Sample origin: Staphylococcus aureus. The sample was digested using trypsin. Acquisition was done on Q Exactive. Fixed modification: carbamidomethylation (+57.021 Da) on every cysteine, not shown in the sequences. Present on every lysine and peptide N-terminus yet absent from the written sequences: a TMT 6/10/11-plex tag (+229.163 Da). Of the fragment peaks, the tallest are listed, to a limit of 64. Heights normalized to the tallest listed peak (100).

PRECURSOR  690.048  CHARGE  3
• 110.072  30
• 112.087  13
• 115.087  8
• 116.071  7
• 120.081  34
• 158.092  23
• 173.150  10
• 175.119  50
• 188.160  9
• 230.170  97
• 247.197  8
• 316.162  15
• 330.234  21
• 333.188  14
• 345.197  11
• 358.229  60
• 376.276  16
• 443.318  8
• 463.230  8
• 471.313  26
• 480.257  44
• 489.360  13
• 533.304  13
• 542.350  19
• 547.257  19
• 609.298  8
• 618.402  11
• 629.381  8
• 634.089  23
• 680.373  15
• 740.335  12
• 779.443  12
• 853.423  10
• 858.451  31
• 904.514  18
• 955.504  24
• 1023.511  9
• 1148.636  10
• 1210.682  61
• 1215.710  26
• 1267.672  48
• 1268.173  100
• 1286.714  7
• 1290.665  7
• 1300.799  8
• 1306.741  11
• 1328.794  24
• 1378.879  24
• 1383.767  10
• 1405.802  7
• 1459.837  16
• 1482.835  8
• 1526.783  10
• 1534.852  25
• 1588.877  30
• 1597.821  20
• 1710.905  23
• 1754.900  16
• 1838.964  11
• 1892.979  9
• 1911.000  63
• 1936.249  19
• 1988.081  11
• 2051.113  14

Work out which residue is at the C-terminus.
The residue is arginine (R).

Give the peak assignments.
175.119 is y1 +R, 333.188 is y3 +GT, 480.257 is y4 +F, 609.298 is y5 +E, 740.335 is y6 +M, 853.423 is y7 +L, 1210.682 is y8 +K, 1526.783 is y11 +SND, 1597.821 is y12 +A, 1710.905 is y13 +I, 358.229 is b1 +Q, 471.313 is b2 +I, 542.350 is b3 +A, 629.381 is b4 +S, 858.451 is b6 +ND, 1215.710 is b7 +K, 1328.794 is b8 +L, 1459.837 is b9 +M, 1588.877 is b10 +E, 158.092 is y1-17, 316.162 is y3-17, 463.230 is y4-17, 330.234 is a1, 443.318 is a2, 1300.799 is a8, 112.087 is imm R-17, 120.081 is imm F, 230.170 is whole tag

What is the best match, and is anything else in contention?
QIASNDKLMEFGTR
Match confidence: very high

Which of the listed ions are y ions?
y1, y3, y4, y5, y6, y7, y8, y11, y12 and y13.

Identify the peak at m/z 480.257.
m/z 480.257 corresponds to y4, i.e. the last 4 residues (FGTR), charge 1+.

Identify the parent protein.
NH(3)-dependent NAD(+) synthetase (nadE, A0A380EL27), residues 49 to 62; the same sequence is also encoded elsewhere (other genes: 13).